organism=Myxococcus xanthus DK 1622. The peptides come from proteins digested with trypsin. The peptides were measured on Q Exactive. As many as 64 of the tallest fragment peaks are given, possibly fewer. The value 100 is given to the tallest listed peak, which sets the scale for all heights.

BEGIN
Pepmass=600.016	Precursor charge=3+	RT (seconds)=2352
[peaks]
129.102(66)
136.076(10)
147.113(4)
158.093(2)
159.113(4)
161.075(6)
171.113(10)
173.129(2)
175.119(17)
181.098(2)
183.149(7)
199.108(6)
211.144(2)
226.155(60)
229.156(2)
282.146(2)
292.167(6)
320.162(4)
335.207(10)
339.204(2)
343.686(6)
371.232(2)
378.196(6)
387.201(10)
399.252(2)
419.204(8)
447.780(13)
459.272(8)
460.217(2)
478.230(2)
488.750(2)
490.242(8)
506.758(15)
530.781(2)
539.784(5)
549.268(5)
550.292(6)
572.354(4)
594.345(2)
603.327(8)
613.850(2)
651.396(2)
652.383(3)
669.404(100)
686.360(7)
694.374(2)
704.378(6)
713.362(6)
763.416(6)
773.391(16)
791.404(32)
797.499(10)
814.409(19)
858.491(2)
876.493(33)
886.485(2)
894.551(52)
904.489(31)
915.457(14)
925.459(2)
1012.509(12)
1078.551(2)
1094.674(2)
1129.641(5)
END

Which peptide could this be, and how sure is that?
RFDALTSLPKPIQGVR
Assignment confidence: very strong, 99%
Close rivals: none found

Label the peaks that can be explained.
669.404 = y6, 226.155 = internal PK, 894.551 = y8, 876.493 = a8, 791.404 = b7, 904.489 = b8, 175.119 = y1, 773.391 = b7-H2O, 447.780 = y8++, 335.207 = y6++, 797.499 = y7, 387.201 = b7-H2O++, 603.327 = b5, 490.242 = b4, 419.204 = b3, 459.272 = y4, 183.149 = internal LP-CO, 686.360 = b6-H2O, 343.686 = b6-H2O++, 704.378 = b6, 763.416 = a7, 1129.641 = b10, 572.354 = y5, 652.383 = y6-NH3, 211.144 = internal LP, 886.485 = b8-H2O, 1094.674 = y10, 613.850 = b11++, 594.345 = precursor-NH3+++, 158.093 = y1-NH3, 339.204 = internal PIQ, 399.252 = y7++
Likely also present: GMPTTYFIDR (2+), giving 713.362 = y5, 814.409 = y6, 915.457 = y7, 1012.509 = y8